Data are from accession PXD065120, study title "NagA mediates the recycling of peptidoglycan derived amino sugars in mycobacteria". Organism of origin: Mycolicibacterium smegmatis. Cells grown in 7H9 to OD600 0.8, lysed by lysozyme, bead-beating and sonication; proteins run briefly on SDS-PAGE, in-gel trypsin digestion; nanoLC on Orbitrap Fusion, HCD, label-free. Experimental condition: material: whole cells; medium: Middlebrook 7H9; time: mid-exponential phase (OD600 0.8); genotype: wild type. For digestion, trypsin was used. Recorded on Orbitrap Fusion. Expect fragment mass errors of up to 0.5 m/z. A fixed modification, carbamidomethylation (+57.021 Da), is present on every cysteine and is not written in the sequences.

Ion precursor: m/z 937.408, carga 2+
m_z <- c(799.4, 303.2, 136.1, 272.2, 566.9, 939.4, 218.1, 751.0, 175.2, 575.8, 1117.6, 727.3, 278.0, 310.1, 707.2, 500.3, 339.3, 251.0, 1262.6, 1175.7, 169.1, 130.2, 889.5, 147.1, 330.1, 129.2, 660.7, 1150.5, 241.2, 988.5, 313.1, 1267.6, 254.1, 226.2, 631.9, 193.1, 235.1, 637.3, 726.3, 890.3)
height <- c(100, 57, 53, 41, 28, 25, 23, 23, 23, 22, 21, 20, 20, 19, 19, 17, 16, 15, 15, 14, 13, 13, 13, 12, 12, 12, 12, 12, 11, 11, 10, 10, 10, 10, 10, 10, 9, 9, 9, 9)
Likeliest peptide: TTDLSHAYVEENSAYSS (prob. 90%)
Elemental formula: C79H116N20O33
From protein: Arginine biosynthesis bifunctional protein ArgJ (argJ, A0QYT1)
Position in protein: 382-398
Organism: Mycolicibacterium smegmatis
Peak labels:
- 193.1: y2
- 726.3: b7
- 889.5: b8
- 988.5: b9
- 1117.6: b10
- 500.3: b5-H2O
- 637.3: b6-H2O
- 175.2: a2 or y2-H2O
- 136.1: imm. Y
- 890.3: b8 M+1